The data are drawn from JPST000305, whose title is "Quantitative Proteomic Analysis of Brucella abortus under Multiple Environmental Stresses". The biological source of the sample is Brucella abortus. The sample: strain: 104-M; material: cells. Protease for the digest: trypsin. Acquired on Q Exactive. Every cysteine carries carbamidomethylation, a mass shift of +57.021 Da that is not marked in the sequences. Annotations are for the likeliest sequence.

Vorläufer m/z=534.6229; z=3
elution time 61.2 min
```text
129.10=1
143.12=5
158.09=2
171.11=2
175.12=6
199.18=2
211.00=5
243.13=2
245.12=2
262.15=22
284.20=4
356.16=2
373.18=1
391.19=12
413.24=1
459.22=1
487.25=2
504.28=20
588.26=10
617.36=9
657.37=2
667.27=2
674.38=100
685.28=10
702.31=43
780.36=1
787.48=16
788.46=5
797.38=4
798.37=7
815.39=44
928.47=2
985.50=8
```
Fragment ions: 143.12 IG-CO internal, 158.09 y1-NH3, 171.11 IG internal, 175.12 y1, 243.13 LE internal, 245.12 y2-NH3, 262.15 y2, 284.20 LIG internal, 373.18 y3-H2O, 391.19 y3, 413.24 GLLE internal, 459.22 b5, 487.25 y4-NH3, 504.28 y4, 588.26 b6, 617.36 y5, 674.38 y6, 685.28 b7-NH3, 702.31 b7, 797.38 b8-H2O, 798.37 b8-NH3, 815.39 b8, 928.47 b9, 985.50 b10
ID: KGDTGENLIGLLESR
Reliability: firm
PTMs: none
Elemental formula: C67H116N20O25
Intensity explained: 90%
Cleavages seen: 10 of 14
Protein match: Small ribosomal subunit protein uS4 (rpsD, Q57DS5)
Location: 81-95
Taxon: Brucella abortus
Neutral mass: 1600.847 Da